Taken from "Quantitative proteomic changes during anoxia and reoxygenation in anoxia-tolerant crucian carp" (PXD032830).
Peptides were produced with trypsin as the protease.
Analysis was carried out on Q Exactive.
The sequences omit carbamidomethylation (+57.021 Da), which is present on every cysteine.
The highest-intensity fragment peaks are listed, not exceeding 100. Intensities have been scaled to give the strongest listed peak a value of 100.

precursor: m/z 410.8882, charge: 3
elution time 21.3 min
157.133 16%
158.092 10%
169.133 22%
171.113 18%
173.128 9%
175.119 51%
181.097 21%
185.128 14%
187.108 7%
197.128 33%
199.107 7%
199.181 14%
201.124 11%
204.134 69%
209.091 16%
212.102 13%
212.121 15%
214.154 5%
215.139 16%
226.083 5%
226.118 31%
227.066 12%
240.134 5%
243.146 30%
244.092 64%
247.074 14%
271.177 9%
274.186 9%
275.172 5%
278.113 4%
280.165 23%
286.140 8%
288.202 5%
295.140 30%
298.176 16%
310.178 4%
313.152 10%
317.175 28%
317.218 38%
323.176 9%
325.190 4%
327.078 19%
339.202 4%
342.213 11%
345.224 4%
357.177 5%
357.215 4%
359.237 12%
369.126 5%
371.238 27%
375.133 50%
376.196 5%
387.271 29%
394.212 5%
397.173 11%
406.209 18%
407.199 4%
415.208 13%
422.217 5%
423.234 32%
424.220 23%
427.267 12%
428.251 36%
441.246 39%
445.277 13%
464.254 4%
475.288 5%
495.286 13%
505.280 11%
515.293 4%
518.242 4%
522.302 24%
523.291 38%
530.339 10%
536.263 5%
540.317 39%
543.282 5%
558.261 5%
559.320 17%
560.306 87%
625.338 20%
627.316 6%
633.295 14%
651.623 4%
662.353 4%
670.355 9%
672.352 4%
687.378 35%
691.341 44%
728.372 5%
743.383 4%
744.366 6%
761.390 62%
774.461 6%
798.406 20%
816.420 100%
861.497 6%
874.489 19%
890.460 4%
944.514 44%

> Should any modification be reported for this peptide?
Modifications to report: none.

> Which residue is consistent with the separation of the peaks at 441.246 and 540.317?
The spacing comes out at 99.071. That corresponds to valine (V), residue mass 99.068.

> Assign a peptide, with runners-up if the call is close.
KNPTVMDQIGK (confidence 99%)

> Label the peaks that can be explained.
187.108  y2-NH3
204.134  y2
212.121  b4-H2O++
226.118  b2-NH3
243.146  b2
280.165  int. PTV-H2O
295.140  int. NPT-H2O
298.176  int. PTV
313.152  int. NPT
317.218  y3
323.176  b3-NH3
357.177  int. DQI
375.133  int. MDQ
423.234  b4-H2O
424.220  b4-NH3
427.267  y4-H2O
428.251  y4-NH3
441.246  b4
445.277  y4
522.302  b5-H2O
523.291  b5-NH3
540.317  b5
543.282  y5-NH3
560.306  y5
691.341  y6
Likely also present: LAVKEQGDLVR (3+, m/z 409.91): y1 175.119, b2 185.128, y2 274.186, y3 387.271, y5 559.320, y6 687.378, y7 816.420, y8 944.514